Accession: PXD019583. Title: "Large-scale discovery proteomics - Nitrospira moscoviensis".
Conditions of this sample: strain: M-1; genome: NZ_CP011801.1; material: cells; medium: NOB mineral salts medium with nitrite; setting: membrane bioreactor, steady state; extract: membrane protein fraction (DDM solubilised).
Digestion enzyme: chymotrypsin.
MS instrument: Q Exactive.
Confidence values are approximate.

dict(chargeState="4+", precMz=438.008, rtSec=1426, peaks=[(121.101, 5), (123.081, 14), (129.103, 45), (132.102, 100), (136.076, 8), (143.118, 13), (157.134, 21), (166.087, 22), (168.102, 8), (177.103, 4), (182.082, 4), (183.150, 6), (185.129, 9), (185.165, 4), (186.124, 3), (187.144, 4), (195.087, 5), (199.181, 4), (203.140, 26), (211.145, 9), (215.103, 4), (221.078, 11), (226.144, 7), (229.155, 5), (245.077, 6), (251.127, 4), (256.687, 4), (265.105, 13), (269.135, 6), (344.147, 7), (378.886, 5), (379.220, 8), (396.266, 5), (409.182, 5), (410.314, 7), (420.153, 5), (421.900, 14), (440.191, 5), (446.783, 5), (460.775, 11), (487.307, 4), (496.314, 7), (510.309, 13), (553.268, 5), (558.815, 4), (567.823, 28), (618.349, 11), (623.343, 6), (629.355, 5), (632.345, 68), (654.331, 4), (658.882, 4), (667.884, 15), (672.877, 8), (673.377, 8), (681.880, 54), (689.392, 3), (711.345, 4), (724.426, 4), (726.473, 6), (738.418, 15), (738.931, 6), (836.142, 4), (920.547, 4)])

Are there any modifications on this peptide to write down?
No.

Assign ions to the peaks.
y1 (132.102); y2 (203.140); b4++ (256.687); b6 (726.473); b8 (920.547); b8++ (460.775); b9++ (510.309); b10++ (567.823); b10+++ (378.886); b11++ (632.345); b11+++ (421.900); b12++ (681.880); b13++ (738.418); y2-H2O (185.129); b10-H2O++ (558.815); b11-H2O++ (623.343); b12-H2O++ (672.877); b12-NH3++ (673.377); internal GH (195.087); internal VD (215.103); internal DE (245.077); internal VDE (344.147); internal VDGH (409.182)

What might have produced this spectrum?
RKVKVDGHVDEVLAAL
Confidence: 99%

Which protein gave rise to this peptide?
thioredoxin-dependent peroxiredoxin (bcp, A0A0K2GAH9), residues 138 to 153.